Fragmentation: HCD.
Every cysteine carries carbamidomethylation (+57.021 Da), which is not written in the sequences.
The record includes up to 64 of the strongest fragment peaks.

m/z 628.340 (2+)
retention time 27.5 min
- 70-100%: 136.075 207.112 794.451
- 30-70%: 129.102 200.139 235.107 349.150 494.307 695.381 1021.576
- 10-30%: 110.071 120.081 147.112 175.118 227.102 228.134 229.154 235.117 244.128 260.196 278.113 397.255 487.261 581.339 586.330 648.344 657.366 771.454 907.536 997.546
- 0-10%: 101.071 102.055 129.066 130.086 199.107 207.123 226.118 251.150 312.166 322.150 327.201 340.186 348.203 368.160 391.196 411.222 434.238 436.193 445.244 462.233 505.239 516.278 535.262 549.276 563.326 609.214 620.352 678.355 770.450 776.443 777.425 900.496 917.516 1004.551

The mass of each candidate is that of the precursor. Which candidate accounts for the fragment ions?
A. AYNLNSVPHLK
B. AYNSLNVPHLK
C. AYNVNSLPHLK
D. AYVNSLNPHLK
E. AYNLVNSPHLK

E, AYNLVNSPHLK. Matched b and y ion counts: 10 for A, 9 for B, 8 for C, 8 for D and 12 for E.

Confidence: 99%
Marked peaks: 147.112 = y1, 260.196 = y2, 397.255 = y3, 494.307 = y4, 581.339 = y5, 695.381 = y6, 794.451 = y7, 907.536 = y8, 1021.576 = y9, 235.107 = b2, 349.150 = b3, 462.233 = b4, 129.102 = y1-H2O, 130.086 = y1-NH3, 563.326 = y5-H2O, 678.355 = y6-NH3, 776.443 = y7-H2O, 777.425 = y7-NH3, 1004.551 = y9-NH3, 207.112 = a2, 434.238 = a4, 200.139 = NL-CO internal, 207.123 = PH-CO internal, 228.134 = NL internal, 235.117 = PH internal, 251.150 = HL internal, 278.113 = YN internal, 322.150 = SPH internal, 327.201 = NLV internal, 348.203 = PHL internal, 391.196 = YNL internal, 436.193 = NSPH internal, 110.071 = Imm-H, 136.075 = Imm-Y
Likely also present: GAEPELAVSAPGR, charge 2, m/z 627.32; its peaks: 129.066 = b2, 175.118 = y1, 487.261 = y5, 586.330 = y6, 657.366 = y7, 770.450 = y8